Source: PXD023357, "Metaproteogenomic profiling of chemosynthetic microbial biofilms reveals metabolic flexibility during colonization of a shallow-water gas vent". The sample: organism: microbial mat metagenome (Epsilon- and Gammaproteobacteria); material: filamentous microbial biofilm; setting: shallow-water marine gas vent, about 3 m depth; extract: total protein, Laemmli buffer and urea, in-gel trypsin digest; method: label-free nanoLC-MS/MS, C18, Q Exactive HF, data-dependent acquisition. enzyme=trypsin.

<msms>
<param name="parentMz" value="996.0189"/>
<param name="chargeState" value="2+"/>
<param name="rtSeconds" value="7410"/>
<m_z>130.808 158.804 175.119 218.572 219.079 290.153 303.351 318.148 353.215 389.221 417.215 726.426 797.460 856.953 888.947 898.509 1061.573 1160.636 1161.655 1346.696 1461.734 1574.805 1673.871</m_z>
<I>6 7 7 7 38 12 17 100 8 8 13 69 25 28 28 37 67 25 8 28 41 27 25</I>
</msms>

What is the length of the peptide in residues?
18 residues long.

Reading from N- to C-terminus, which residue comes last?
Arginine, written R.

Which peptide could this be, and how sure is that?
M(ox)AVVLDGEVYTAPNIVQR [0.99]

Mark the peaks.
  175.12 y1
  219.08 b2
  290.15 a3
  318.15 b3
  353.22 b4-64
  389.22 a4
  417.22 b4
  726.43 y6
  797.46 y7
  898.51 y8
  1061.57 y9
  1160.64 y10
  1346.70 y12
  1461.73 y13
  1574.81 y14
  1673.87 y15

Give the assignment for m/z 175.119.
The ion y1 gives the peak at m/z 175.119; it corresponds to the last residue (R), charge 1+.

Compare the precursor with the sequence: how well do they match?
m/z calculated: 996.0170. Resulting error: +2.0 ppm.